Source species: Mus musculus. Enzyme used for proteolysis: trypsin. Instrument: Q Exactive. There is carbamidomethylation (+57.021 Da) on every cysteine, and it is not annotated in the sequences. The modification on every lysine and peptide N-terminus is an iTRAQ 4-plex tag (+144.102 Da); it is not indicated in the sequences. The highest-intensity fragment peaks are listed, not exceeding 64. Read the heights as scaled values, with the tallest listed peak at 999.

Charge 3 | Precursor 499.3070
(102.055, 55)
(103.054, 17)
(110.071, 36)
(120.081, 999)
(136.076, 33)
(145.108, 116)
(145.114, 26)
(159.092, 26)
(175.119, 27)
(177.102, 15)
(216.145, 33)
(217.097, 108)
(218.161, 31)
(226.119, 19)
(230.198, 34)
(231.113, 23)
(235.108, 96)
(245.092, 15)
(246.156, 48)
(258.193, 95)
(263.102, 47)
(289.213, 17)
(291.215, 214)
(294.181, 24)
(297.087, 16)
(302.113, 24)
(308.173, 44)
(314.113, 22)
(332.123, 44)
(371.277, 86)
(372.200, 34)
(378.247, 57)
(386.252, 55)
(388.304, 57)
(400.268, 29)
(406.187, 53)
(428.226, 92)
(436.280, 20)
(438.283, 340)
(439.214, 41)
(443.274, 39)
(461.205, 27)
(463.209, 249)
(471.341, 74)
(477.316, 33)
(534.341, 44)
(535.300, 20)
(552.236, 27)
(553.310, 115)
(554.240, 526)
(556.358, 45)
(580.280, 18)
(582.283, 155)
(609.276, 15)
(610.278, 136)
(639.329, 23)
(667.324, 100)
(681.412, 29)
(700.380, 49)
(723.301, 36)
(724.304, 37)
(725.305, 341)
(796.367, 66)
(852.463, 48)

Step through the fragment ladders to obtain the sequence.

Neutral precursor mass: 1494.899 Da, from m/z 499.3070 at charge 3+.

y series, read from the C-terminus, starting from water plus a proton (19.018):
y1 291.215: +272.197 = K(+144.10)
y2 378.247: +87.032 = S
y3 477.316: +99.069 = V
Last y ion to MH+: 1018.59 = a stretch that the mass alone does not identify

b ladder, read from the N-terminal end, beginning with a proton (1.007):
b1 258.193: +257.186 = L/I with the terminal +144.10
b2 371.277: +113.084 = L/I
b3 534.341: +163.064 = Y
b4 681.412: +147.071 = F

Between the cleavages of b 681.412 and y 477.316, by the precursor mass: 338.19 = a stretch that the mass alone does not identify

Putting the steps together: LLYF<gap 338.19>VSK. This is not a full sequence. L is written for L/I.

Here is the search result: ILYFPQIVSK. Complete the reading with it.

The gap of 338.19 is PQI, calculated 338.195.
Whole peptide: calculated 1494.905 Da, measured 1494.899.

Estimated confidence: confident
Assigned peaks:
imm(F): 120.081
imm(Y): 136.076
tag ion: 145.108
a1: 230.198
b1: 258.193
y1: 291.215
b2: 371.277
y2: 378.247
y3: 477.316
b3: 534.341
b4: 681.412